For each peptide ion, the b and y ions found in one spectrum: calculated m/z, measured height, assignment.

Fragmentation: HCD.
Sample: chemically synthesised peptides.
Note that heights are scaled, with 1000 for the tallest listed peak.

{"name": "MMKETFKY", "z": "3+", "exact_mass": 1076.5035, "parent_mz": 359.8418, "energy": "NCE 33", "ms2": {"182.081": [830, "y1"],"229.126": [20, "y3 2+"],"263.088": [40, "b2"],"310.176": [1000, "y2"],"344.171": [70, "y5 2+"],"391.183": [50, "b3"],"408.219": [180, "y6 2+"],"457.245": [290, "y3"],"473.739": [60, "y7 2+"],"520.226": [40, "b4"],"558.292": [220, "y4"],"621.273": [30, "b5"],"687.335": [280, "y5"],"815.430": [230, "y6"]}}

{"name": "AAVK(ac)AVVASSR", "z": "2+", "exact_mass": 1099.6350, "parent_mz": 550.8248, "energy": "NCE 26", "ms2": {"143.081": [90, "b2"],"175.119": [10, "y1"],"242.150": [190, "b3"],"262.151": [20, "y2"],"341.218": [130, "b7 2+"],"349.183": [130, "y3"],"412.255": [250, "b4"],"420.220": [310, "y4"],"430.253": [310, "y8 2+"],"479.788": [580, "y9 2+"],"483.293": [190, "b5"],"515.306": [30, "y10 2+"],"519.289": [410, "y5"],"582.361": [160, "b6"],"618.357": [580, "y6"],"681.429": [60, "b7"],"689.394": [1000, "y7"],"752.466": [20, "b8"],"859.500": [550, "y8"],"958.568": [120, "y9"]}}

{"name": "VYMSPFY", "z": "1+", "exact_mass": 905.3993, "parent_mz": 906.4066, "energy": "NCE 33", "ms2": {"182.081": [40, "y1"],"263.139": [600, "b2"],"329.150": [460, "y2"],"394.180": [110, "b3"],"426.202": [1000, "y3"],"481.212": [70, "b4"],"513.234": [290, "y4"],"578.264": [40, "b5"]}}

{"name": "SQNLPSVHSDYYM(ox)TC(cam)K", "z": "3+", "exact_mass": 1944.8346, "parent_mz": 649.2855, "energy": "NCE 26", "ms2": {"216.098": [360, "b2"],"307.143": [10, "y2"],"330.141": [150, "b3"],"408.191": [20, "y3"],"443.225": [70, "b4"],"610.739": [60, "y9 2+"],"660.273": [20, "y10 2+"],"703.789": [30, "y11 2+"],"718.290": [10, "y5"],"752.316": [1000, "y12 2+"],"808.858": [170, "y13 2+"],"865.879": [590, "y14 2+"],"881.353": [20, "y6"],"996.380": [20, "y7"],"1083.412": [50, "y8"],"1220.471": [50, "y9"],"1503.624": [10, "y12"]}}

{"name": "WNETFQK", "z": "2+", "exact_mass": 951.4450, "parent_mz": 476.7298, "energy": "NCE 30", "ms2": {"147.113": [340, "y1"],"275.171": [260, "y2"],"301.130": [120, "b2"],"422.240": [310, "y3"],"430.172": [40, "b3"],"523.287": [460, "y4"],"531.220": [20, "b4"],"652.330": [590, "y5"],"678.288": [20, "b5"],"766.373": [1000, "y6"]}}

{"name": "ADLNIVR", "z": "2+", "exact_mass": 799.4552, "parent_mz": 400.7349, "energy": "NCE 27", "ms2": {"175.119": [230, "y1"],"187.071": [280, "b2"],"274.187": [290, "y2"],"300.155": [50, "b3"],"307.703": [50, "y5 2+"],"387.271": [440, "y3"],"414.198": [40, "b4"],"501.314": [1000, "y4"],"614.398": [820, "y5"],"729.425": [310, "y6"]}}

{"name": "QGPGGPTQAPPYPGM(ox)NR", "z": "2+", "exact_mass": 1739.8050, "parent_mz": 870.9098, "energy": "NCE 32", "ms2": {"175.119": [40, "y1"],"186.087": [20, "b2"],"283.140": [40, "b3"],"289.162": [30, "y2"],"340.162": [20, "b4"],"397.183": [40, "b5"],"474.224": [130, "y8 2+"],"493.219": [30, "y4"],"494.236": [20, "b6"],"590.271": [390, "y5"],"595.283": [60, "b7"],"723.342": [30, "b8"],"753.335": [20, "y6"],"778.370": [180, "y15 2+"],"794.379": [100, "b9"],"806.880": [20, "y16 2+"],"850.388": [120, "y7"],"947.440": [1000, "y8"],"1018.477": [210, "y9"],"1146.536": [50, "y10"],"1151.548": [30, "b12"],"1247.584": [20, "y11"],"1344.636": [50, "y12"],"1401.658": [30, "y13"],"1458.679": [10, "y14"]}}

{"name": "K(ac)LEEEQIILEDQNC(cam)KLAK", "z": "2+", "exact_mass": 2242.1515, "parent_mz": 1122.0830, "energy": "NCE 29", "ms2": {"218.150": [100, "y2"],"284.197": [410, "b2"],"413.239": [410, "b3"],"542.282": [220, "b4"],"671.325": [240, "b5"],"733.403": [100, "y6"],"799.383": [370, "b6"],"861.461": [240, "y7"],"912.467": [610, "b7"],"976.488": [400, "y8"],"1025.551": [110, "b8"],"1105.531": [520, "y9"],"1218.615": [1000, "y10"],"1331.699": [960, "y11"],"1444.783": [290, "y12"],"1572.841": [260, "y13"]}}

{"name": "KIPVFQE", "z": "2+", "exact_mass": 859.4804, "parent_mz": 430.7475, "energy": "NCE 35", "ms2": {"148.060": [1000, "y1"],"242.186": [400, "b2"],"339.239": [100, "b3"],"423.187": [200, "y3"],"438.307": [900, "b4"],"585.376": [150, "b5"],"619.309": [125, "y5"]}}

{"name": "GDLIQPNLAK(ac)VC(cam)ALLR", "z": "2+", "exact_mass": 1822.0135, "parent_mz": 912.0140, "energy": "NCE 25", "ms2": {"175.119": [20, "y1"],"286.140": [250, "b3"],"288.203": [20, "y2"],"399.224": [210, "b4"],"401.287": [20, "y3"],"472.324": [20, "y4"],"527.282": [160, "b5"],"632.355": [70, "y5"],"648.876": [270, "y11 2+"],"712.906": [150, "y12 2+"],"731.423": [70, "y6"],"769.448": [30, "y13 2+"],"851.462": [20, "b8"],"901.529": [80, "y7"],"922.499": [20, "b9"],"972.566": [100, "y8"],"1085.650": [30, "y9"],"1092.605": [20, "b10"],"1191.673": [20, "b11"],"1199.693": [30, "y10"],"1296.746": [1000, "y11"],"1424.804": [160, "y12"]}}

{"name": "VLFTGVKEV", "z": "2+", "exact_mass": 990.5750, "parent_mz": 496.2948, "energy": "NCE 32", "ms2": {"118.086": [70, "y1"],"213.160": [900, "b2"],"247.129": [20, "y2"],"316.684": [20, "y6 2+"],"360.228": [50, "b3"],"375.224": [680, "y3"],"390.219": [30, "y7 2+"],"437.755": [80, "b8 2+"],"474.292": [80, "y4"],"518.297": [30, "b5"],"531.314": [360, "y5"],"617.366": [20, "b6"],"632.361": [580, "y6"],"779.430": [1000, "y7"],"874.503": [90, "b8"],"892.514": [200, "y8"]}}

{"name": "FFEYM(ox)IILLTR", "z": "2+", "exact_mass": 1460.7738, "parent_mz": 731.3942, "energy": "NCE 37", "ms2": {"175.119": [409, "y1"],"276.167": [312, "y2"],"295.144": [828, "b2"],"389.251": [398, "y3"],"424.187": [355, "b3"],"502.335": [828, "y4"],"519.804": [11, "y8 2+"],"615.419": [989, "y5"],"728.503": [1000, "y6"],"734.285": [21, "b5"],"875.538": [172, "y7"],"1038.602": [172, "y8"],"1167.644": [140, "y9"]}}